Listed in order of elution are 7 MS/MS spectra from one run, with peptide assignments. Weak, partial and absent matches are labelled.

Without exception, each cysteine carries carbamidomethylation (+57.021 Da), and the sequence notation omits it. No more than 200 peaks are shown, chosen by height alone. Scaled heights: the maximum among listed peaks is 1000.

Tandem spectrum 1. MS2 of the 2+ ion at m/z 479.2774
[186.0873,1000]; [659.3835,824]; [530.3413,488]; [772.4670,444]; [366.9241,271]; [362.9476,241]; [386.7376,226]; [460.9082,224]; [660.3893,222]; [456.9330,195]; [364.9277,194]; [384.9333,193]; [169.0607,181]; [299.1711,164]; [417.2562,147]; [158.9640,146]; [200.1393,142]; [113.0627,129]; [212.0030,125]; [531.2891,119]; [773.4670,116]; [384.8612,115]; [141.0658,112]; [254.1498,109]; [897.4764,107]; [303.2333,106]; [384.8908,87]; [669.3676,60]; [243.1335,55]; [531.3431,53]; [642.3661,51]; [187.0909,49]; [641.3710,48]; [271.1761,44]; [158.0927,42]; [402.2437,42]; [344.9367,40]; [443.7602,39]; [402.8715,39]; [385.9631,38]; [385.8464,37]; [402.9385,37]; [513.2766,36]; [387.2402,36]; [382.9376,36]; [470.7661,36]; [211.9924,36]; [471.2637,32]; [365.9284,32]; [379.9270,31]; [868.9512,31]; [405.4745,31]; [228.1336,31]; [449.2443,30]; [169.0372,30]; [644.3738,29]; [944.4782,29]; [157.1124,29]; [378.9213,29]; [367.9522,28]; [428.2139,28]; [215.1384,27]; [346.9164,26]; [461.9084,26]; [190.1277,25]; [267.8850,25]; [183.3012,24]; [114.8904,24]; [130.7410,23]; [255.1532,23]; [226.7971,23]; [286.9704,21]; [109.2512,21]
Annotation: 417.2562 y3 +NRK | 530.3413 y4 +I | 659.3835 y5 +E | 772.4670 y6 +I | 386.7376 y6++ | 443.7602 y7++ +N | 186.0873 b2 +AN | 299.1711 b3 +I | 428.2139 b4 +E | 641.3710 y5-H2O | 169.0607 b2-NH3 | 158.0927 a2 | 271.1761 a3 | 470.7661 parent-NH3++ | 200.1393 int. NI-CO | 215.1384 int. IE-CO | 228.1336 int. NI | 243.1335 int. IE | 513.2766 int. EINR | 187.0909 b2 isotope | 387.2402 y6++ isotope | 471.2637 parent-NH3++ isotope | 531.3431 y4 isotope | 660.3893 y5 isotope | 773.4670 y6 isotope
Hits:
#1 ANIEINRK: 99%
Theoretical neutral mass: 956.5403 Da
Mass error: -0.1 ppm
Species: Synechocystis sp.
Residues whose order the peaks leave open: N6-K8

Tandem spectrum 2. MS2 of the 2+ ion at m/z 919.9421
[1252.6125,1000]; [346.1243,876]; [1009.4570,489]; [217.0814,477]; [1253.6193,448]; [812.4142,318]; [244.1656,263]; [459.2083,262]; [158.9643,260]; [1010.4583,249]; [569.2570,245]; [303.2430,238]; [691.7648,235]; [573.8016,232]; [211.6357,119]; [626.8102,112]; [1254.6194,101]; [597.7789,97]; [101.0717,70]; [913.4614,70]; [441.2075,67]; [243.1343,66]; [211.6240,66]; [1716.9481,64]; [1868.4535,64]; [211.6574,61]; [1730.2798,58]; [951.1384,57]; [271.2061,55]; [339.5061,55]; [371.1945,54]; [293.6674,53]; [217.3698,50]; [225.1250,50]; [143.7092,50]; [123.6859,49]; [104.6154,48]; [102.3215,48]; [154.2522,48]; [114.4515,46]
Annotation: 244.1656 y2 +PK | 812.4142 y7 | 913.4614 y8 +T | 1252.6125 y11 +PNQ | 626.8102 y11++ | 217.0814 b2 +SE | 346.1243 b3 +E | 459.2083 b4 +L | 569.2570 b5-H2O | 1009.4570 b9-H2O | 225.1250 int. EL-H2O | 243.1343 int. EL | 371.1945 int. ELQ | 441.2075 int. PNQT | 101.0717 Imm-Q | 1010.4583 b9-H2O isotope | 1253.6193 y11 isotope | 1254.6194 y11 2nd isotope
Hits:
#1 SEELQPNQTPVQEDPK: 90%
Theoretical neutral mass: 1837.8694 Da
Mass error: +0.1 ppm
Species: Synechocystis sp.
Residues whose order the peaks leave open: S1-E2, P6-Q8, P10-D14, P15-K16

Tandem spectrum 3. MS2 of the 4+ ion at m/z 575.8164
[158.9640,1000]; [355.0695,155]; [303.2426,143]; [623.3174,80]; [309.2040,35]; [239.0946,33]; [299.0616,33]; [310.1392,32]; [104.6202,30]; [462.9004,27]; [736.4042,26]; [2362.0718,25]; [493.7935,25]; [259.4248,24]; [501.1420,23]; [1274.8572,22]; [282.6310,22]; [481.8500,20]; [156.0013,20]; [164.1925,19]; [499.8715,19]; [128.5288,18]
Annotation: 623.3174 y5 | 736.4042 y6 +L | 493.7935 b9++
Hits:
#1 KRPVPPDPVYNSTLLSM(+15.99)TIR: 60%

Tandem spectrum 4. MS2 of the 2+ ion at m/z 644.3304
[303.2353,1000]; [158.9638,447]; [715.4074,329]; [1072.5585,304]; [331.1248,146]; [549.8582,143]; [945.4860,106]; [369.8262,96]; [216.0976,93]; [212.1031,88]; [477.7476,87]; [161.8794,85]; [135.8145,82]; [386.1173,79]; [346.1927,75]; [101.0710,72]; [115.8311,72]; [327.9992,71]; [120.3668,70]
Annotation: 715.4074 y6 | 1072.5585 y9 +DLE | 216.0976 b2 +SQ | 331.1248 b3 +D | 101.0710 Imm-Q
Hits:
#1 SQDLEAIENLR: 90%
Theoretical neutral mass: 1286.6466 Da
Mass error: -0.3 ppm
Species: Synechocystis sp.
Residues whose order the peaks leave open: S1-Q2, L4-E5, A6-R11

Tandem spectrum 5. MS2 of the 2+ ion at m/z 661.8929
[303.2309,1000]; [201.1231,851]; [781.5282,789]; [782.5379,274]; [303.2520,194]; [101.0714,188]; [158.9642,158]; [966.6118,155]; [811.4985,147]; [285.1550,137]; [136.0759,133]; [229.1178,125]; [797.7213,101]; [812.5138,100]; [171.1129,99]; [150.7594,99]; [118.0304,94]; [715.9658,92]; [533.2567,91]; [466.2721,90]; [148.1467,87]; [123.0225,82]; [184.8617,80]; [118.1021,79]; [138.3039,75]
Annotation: 781.5282 y7 | 966.6118 y9 +GQ | 229.1178 b2 +DI | 201.1231 a2 | 101.0714 Imm-Q | 782.5379 y7 isotope
Hits:
#1 DIQGQPLALLVR: 90%
Theoretical neutral mass: 1321.7718 Da
Mass error: -0.4 ppm
Species: Synechocystis sp.
Residues whose order the peaks leave open: D1-I2, G4-Q5, P6-R12

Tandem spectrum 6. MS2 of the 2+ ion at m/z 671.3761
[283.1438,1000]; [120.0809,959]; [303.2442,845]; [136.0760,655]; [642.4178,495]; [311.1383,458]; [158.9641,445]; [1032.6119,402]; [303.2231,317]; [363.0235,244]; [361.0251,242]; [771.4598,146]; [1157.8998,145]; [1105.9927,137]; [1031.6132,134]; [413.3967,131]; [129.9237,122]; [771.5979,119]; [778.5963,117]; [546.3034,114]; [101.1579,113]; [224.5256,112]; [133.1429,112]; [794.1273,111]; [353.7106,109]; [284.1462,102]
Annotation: 642.4178 y6 | 771.4598 y7 +E | 1031.6132 y9 +FL | 311.1383 b2 +FY | 283.1438 a2 | 120.0809 Imm-F | 136.0760 Imm-Y | 284.1462 a2 isotope
Hits:
#1 FYFLEPTILAK: 90%
Theoretical neutral mass: 1340.7380 Da
Mass error: -0.3 ppm
Species: Synechocystis sp.
Residues whose order the peaks leave open: F1-Y2, F3-L4, P6-K11

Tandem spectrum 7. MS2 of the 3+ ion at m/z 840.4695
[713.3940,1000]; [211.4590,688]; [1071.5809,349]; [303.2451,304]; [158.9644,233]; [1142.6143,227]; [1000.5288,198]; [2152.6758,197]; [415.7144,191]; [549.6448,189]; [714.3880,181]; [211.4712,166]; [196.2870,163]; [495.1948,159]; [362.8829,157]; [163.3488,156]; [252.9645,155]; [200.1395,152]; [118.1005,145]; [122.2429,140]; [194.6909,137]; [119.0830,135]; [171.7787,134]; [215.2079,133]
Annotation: 713.3940 y6 | 1000.5288 y9 +SSL | 1071.5809 y10 +A | 1142.6143 y11 +A | 200.1395 a2
Hits:
#1 NIAQVLVQNNVAIAASSLPEVVNR: 60%

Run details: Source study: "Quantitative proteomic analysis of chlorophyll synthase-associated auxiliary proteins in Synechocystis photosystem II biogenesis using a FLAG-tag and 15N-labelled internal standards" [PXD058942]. The analysed material came from Synechocystis sp. PCC 6803. Thylakoid membranes solubilized with dodecyl-maltoside and glycol-diosgenin; anti-FLAG immunoaffinity purification of FLAG-ChlG; eluate spiked with 15N-labelled concatenated peptide standard; Lys-C/trypsin digestion; LC-MS/MS on Q Exactive HF. Sample details: strain: FLAG-ChlG/ΔchlG/ΔhliC; genotype: FLAG-tagged ChlG, chlG deletion, hliC knockout; material: thylakoid membranes; treatment: high light (300 µmol photons m-2 s-1); time: 2 h high light; medium: BG11; extract: anti-FLAG pulldown of FLAG-ChlG complexes. The proteins were cleaved with trypsin. Which instrument? Q Exactive HF.